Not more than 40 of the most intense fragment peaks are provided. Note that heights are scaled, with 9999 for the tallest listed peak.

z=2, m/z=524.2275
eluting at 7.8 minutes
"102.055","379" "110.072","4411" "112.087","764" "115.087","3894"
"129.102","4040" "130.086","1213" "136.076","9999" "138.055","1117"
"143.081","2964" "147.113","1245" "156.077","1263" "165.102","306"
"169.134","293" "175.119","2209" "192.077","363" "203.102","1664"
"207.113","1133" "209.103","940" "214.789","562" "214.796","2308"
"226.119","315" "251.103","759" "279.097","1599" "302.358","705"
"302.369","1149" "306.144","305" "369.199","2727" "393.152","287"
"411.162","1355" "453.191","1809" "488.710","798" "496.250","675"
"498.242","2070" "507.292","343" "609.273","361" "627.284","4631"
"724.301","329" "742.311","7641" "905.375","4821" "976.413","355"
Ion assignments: 175.12 y1+ +R, 369.20 y3+ +GH, 498.24 y4+ +E, 627.28 y5+ +E, 742.31 y6+ +D, 905.38 y7+ +Y, 453.19 y7++, 976.41 y8+ +A, 488.71 y8++, 143.08 b2+ +AA, 306.14 b3+ +Y, 609.27 y5-H2O+, 724.30 y6-H2O+, 115.09 a2+, 251.10 int(YD-CO), 279.10 int(YD), 102.06 imm E, 110.07 imm H, 112.09 imm R-NH3, 136.08 imm Y
Rank 1: AAYDEEGHR
Conf.: secure, 99%
Not ruled out: none
Mods: none | Molecular formula: C43H62N14O17 | Theoretical neutral mass: 1046.4417 Da | Precursor error: -1.2 ppm | Explained intensity: 71% | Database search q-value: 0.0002 | From protein: Enhanced entry protein EnhA (C3928_04245, A0A0C9NYS4) | Location: 72-80 | Protein's organism: Legionella pneumophila | Cleavage: one end was not made by the enzyme | Stretches of unproven order: G7-H8

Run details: Sample origin: Legionella pneumophila. Peptides were generated by digestion with trypsin. Precursors were fragmented using HCD; instrument: Q Exactive.